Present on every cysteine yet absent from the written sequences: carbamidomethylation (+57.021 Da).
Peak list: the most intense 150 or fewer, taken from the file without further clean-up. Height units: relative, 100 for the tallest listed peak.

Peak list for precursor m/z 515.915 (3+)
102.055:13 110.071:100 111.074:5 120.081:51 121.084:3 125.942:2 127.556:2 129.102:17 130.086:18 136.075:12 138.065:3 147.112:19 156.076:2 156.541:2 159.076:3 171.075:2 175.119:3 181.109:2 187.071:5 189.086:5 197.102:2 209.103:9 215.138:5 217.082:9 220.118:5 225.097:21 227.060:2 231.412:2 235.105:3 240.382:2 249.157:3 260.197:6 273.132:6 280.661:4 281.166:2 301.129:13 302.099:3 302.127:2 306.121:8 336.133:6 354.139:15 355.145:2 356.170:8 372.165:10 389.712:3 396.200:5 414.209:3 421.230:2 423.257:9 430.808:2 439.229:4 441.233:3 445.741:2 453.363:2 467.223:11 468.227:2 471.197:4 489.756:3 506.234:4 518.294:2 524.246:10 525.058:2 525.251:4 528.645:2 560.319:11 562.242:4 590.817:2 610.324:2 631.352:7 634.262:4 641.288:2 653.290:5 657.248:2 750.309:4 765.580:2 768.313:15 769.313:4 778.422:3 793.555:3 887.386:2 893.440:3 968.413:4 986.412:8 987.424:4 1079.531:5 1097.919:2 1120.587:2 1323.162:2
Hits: {"HSEIGEDFAHYLK": "secure, 99%"}
Mods: none
Molecular formula: C70H100N18O22
Calculated mass: 1544.7260 Da
Explained intensity: 84%
Bonds covered: 11 of 12
Order not fixed by the main ion series: H1-S2
Assignments:
mz,ion
110.07,imm. H
120.08,imm. F
225.10,b2
147.11,y1
130.09,y1-NH3
129.10,y1-H2O
354.14,b3
768.31,b7
102.06,imm. E
301.13,internal-HY
136.08,imm. Y
467.22,b4
560.32,y4
372.17,internal-AHY
524.25,b5
209.10,internal-AH
217.08,internal-SE
423.26,y3
986.41,b9
356.17,internal-FAH
631.35,y5
273.13,internal-HY-CO
336.13,b3-H2O
260.20,y2
1079.53,y9
189.09,internal-SE-CO
653.29,b6
187.07,internal-GE
111.07,imm. H 13C
439.23,a4
750.31,b7-H2O
769.31,b7 13C
562.24,b10^2
987.42,b9 13C
525.25,b5 13C
968.41,b9-H2O
506.23,b5-H2O
280.66,y4^2
471.20,internal-DFAH
414.21,internal-HYL
893.44,y7
302.10,internal-GED
778.42,y6
389.71,y6^2
121.08,imm. F 13C
159.08,internal-GE-CO
197.10,a2
468.23,b4 13C
181.11,internal-AH-CO
355.15,b3 13C

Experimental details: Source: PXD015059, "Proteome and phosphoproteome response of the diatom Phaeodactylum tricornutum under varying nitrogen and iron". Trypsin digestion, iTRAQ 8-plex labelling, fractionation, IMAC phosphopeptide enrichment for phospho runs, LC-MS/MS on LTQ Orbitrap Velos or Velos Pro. Conditions of this sample: organism: Phaeodactylum tricornutum; material: cells. The proteins were cleaved with trypsin. Data acquired on LTQ Orbitrap Velos.